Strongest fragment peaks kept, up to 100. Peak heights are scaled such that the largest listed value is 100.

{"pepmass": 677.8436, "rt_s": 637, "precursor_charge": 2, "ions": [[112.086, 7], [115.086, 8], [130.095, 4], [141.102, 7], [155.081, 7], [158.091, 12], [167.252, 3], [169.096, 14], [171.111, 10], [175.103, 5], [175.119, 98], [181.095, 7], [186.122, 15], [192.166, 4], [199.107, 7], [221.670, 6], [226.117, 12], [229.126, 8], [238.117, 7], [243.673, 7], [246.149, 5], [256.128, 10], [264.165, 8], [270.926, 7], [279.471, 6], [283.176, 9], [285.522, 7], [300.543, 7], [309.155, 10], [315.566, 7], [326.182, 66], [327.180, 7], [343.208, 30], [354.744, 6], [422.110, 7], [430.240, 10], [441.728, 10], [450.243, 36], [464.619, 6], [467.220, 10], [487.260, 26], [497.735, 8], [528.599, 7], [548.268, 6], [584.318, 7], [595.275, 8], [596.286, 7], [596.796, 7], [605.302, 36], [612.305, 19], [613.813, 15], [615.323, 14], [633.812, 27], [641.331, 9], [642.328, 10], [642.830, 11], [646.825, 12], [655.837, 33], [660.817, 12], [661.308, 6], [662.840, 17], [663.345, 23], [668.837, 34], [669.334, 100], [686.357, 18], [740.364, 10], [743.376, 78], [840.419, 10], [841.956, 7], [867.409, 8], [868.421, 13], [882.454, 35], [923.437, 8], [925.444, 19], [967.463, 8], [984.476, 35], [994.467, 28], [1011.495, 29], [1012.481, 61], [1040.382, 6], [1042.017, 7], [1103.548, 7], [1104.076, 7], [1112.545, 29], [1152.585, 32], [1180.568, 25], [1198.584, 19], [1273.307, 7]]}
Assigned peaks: y1 = 175.12, y3 = 343.21, y4 = 430.24, y5 = 487.26, y6 = 615.32, y7 = 686.36, y8 = 743.38, y9 2+ = 450.24, y12 2+ = 613.81, y13 2+ = 642.33, b3 = 226.12, b6 = 612.31, b7 = 669.33, b8 = 740.36, b9 = 868.42, b10 = 925.44, b11 = 1012.48, b13 = 1180.57, y1-NH3 = 158.09, y2-NH3 = 229.13, y3-NH3 = 326.18, y9-NH3 = 882.45, y9-NH3 2+ = 441.73, y10-NH3 = 1011.50, y11-NH3 = 1112.55, y12-NH3 2+ = 605.30, y13-NH3 2+ = 633.81, b4-H2O = 309.16, b6-NH3 = 595.28, b11-H2O = 994.47, b11-H2O 2+ = 497.74, a6 = 584.32, a7 = 641.33, a11 = 984.48, precursor-H2O 2+ = 668.84, PA-CO internal = 141.10, GP internal = 155.08, PA internal = 169.10, PT-CO internal = 171.11, PT-H2O internal = 181.10, PT internal = 199.11, GPT-H2O internal = 238.12, GPT internal = 256.13, imm(R-NH3) = 112.09, y13 2+ M+1 = 642.83
Sequence: AGPTERGAQGSPAR [99%]
Modified residues: none; Elemental formula: C54H91N21O20; Calculated monoisotopic mass: 1353.6749 Da; Share of listed intensity explained: 73%; Bonds covered: 11 of 13; Observed mass: 1353.673 Da

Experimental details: Fragmentation was done with HCD. These are synthetic peptides, not a digest.